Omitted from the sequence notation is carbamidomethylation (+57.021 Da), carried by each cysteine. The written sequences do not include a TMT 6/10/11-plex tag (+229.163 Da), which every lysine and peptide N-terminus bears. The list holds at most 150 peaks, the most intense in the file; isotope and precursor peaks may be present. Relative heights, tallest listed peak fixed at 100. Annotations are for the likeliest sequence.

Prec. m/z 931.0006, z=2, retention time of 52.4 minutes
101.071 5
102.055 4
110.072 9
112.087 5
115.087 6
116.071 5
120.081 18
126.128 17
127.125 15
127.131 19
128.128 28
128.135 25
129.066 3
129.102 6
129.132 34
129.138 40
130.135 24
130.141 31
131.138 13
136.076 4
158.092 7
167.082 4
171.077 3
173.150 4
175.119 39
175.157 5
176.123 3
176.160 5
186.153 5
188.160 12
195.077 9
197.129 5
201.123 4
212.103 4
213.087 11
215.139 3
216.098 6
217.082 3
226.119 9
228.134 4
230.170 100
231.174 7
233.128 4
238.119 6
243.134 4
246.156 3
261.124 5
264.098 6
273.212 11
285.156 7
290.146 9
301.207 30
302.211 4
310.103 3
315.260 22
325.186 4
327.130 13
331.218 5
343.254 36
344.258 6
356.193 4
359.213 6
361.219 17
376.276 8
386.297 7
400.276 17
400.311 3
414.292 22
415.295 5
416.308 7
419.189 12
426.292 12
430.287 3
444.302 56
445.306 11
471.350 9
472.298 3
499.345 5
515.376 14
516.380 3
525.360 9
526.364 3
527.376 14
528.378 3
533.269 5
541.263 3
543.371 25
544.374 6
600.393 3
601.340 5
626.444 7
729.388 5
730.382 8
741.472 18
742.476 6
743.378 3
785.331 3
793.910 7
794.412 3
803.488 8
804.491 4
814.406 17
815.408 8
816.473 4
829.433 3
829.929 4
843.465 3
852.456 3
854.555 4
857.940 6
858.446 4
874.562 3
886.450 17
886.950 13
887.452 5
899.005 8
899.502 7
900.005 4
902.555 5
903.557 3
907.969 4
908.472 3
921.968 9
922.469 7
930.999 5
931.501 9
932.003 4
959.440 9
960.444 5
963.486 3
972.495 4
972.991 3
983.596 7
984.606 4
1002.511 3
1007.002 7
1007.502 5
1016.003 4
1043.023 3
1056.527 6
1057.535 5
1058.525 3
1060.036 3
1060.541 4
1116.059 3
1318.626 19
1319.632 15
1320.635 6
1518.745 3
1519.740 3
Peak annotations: 175.119 [y1+], 290.146 [y2+], 419.189 [y3+], 959.440 [y8+], 1318.626 [y11+], 1518.745 [y13+], 343.254 [b1+], 444.302 [b2+], 543.371 [b3+], 803.488 [b5+], 902.555 [b6+], 158.092 [y1-NH3+], 426.292 [b2-H2O+], 525.360 [b3-H2O+], 315.260 [a1+], 416.308 [a2+], 515.376 [a3+], 874.562 [a6+], 930.999 [prec++], 325.186 [internal VPQ], 541.263 [internal PQVTD], 101.071 [imm Q], 102.055 [imm E], 112.087 [imm R-NH3], 136.076 [imm Y], 230.170 [whole tag], 126.128 [reporter], 127.125 [reporter], 127.131 [reporter], 128.128 [reporter], 128.135 [reporter], 129.132 [reporter], 129.138 [reporter], 130.135 [reporter], 130.141 [reporter], 131.138 [reporter], 176.123 [y1+ iso1], 231.174 [whole tag iso1], 344.258 [b1+ iso1], 445.306 [b2+ iso1], 516.380 [a3+ iso1], 526.364 [b3-H2O+ iso1], 544.374 [b3+ iso1], 804.491 [b5+ iso1], 903.557 [b6+ iso1], 931.501 [prec++ iso1], 932.003 [prec++ iso2], 960.444 [y8+ iso1], 1319.632 [y11+ iso1], 1320.635 [y11+ iso2], 1519.740 [y13+ iso1]
Best hit: LTVPYVPQVTDEDR
Confidence in the match: high
Modified residues: only the fixed ones
Molecular formula: C80[13C]4H134N19[15N]O27
Calculated monoisotopic mass: 1859.9832 Da
Mass error: +1.9 ppm
Bond coverage: 8 of 13
Organism: Mus musculus
Neutral mass: 1859.987 Da
Residues the ladder does not order: P4-Y5, P7-D11

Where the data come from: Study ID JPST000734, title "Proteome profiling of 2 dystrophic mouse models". Organism: Mus musculus. Sample details: strain: C57BL/6 background; material: tibialis anterior muscle; health: mixed: healthy and Duchenne muscular dystrophy models; multiplexed genotypes: wild type, mdx, mdx52 (3 mice each); fraction: IEF fraction 22. Enzymatic digestion was performed using trypsin. The measurements used Q Exactive as the mass spectrometer and HCD for fragmentation.